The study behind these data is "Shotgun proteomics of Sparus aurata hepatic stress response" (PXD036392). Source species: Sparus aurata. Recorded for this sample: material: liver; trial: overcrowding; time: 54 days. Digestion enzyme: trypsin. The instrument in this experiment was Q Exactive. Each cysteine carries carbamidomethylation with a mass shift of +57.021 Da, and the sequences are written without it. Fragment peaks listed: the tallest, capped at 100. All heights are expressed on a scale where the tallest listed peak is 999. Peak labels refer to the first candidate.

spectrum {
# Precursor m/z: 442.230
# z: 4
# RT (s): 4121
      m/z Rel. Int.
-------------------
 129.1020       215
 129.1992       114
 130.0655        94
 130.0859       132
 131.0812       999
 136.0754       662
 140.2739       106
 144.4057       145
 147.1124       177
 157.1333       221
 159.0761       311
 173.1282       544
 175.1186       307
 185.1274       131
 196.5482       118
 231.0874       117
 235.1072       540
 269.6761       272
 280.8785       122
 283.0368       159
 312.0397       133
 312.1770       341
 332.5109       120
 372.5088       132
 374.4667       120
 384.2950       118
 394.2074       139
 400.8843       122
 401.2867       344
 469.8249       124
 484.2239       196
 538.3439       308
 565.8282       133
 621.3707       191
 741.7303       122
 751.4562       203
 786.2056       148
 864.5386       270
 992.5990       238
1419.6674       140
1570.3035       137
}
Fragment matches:
- y1, 175.1186
- y3, 401.2867
- y4, 538.3439
- y4^2+, 269.6761
- y6, 751.4562
- y7, 864.5386
- y8, 992.5990
- b2, 159.0761
- a2, 131.0812
Best match: SADFSEHQLNVHLLR - secure
Formula: C77H120N24O24; Backbone bonds with an ion: 7 of 14; Protein: Arachidonate 12-lipoxygenase, 12R-type-like (LOC115592157, A0A671WZH0); Protein positions: 356-370; Organism: Sparus aurata; Precursor neutral mass: 1764.891 Da; Stretches of unproven order: S1-A2, D3-H7, N10-V11